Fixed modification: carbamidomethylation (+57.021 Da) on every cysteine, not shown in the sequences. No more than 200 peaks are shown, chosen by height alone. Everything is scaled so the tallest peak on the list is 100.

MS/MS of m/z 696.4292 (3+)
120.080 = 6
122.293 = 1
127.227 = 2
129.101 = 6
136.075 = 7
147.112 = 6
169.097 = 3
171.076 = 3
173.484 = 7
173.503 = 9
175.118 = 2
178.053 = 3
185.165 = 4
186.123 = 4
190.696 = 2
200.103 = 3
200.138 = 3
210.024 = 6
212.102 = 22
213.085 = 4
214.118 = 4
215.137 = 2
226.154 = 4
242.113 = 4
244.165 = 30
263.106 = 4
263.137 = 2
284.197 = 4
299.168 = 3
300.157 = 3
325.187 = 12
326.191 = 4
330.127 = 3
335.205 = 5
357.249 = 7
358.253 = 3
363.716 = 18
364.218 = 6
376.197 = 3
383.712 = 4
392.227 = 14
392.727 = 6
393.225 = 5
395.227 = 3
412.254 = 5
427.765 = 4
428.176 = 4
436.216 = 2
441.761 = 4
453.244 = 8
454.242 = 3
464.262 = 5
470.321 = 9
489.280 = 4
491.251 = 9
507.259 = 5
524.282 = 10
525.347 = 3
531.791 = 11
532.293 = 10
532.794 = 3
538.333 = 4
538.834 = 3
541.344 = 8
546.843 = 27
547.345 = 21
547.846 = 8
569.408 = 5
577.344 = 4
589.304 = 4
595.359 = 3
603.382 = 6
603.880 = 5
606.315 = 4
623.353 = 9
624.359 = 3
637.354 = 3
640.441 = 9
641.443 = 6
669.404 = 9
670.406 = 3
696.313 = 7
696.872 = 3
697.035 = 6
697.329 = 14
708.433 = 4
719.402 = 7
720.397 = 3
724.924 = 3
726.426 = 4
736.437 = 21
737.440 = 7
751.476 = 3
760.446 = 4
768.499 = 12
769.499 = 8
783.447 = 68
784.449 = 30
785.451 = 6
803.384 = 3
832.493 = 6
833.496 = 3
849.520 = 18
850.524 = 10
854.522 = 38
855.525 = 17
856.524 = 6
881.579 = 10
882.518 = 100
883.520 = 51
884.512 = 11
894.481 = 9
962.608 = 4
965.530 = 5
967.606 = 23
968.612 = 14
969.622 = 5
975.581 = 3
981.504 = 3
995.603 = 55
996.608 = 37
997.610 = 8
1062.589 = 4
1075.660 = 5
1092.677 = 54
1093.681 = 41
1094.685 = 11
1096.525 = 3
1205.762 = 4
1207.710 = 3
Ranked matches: {"RVTIAQGGVLPNIQAVLLPK": "99%"}
Modifications: none; Chemical formula: C95H167N27O25; Theoretical neutral mass: 2086.2626 Da; Intensity explained: 73%; Backbone bonds with an ion: 12 of 19
Peaks accounted for:
b2-NH3++: 120.080
y1-H2O: 129.101
y1: 147.112
internal AQ: 200.103
internal PN: 212.102
internal GGV: 214.118
internal TI: 215.137
y2-H2O: 226.154
y2: 244.165
internal AVL: 284.197
internal QAV: 299.168
internal LPN: 325.187
internal LPN 13C: 326.191
b6++: 335.205
y3: 357.249
y3 13C: 358.253
b7++: 363.716
b7++ 13C: 364.218
b8-NH3++: 383.712
b8++: 392.227
b8++ 13C: 392.727
internal IQAV: 412.254
b9++: 441.761
internal PNIQ: 453.244
internal PNIQA: 524.282
y10-NH3++: 538.333
y10-NH3++ 13C: 538.834
b5: 541.344
y10++: 546.843
y10++ 13C: 547.345
y10++ 13C2: 547.846
y11++: 603.382
y11++ 13C: 603.880
internal PNIQAV: 623.353
internal PNIQAV 13C: 624.359
y6: 640.441
y6 13C: 641.443
b6: 669.404
b6 13C: 670.406
b7: 726.426
y7-NH3: 751.476
y7: 768.499
y7 13C: 769.499
b8: 783.447
b8 13C: 784.449
b8 13C2: 785.451
a9: 854.522
a9 13C: 855.525
a9 13C2: 856.524
y8: 881.579
b9: 882.518
b9 13C: 883.520
a10: 967.606
a10 13C: 968.612
a10 13C2: 969.622
b10: 995.603
b10 13C: 996.608
b10 13C2: 997.610
y10-NH3: 1075.660
y10: 1092.677
y10 13C: 1093.681
y10 13C2: 1094.685
y11: 1205.762

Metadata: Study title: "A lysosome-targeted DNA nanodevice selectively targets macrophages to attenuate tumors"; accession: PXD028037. The sample comes from Mus musculus. Peptides were produced with trypsin as the protease. Measured on Orbitrap Fusion Lumos (HCD).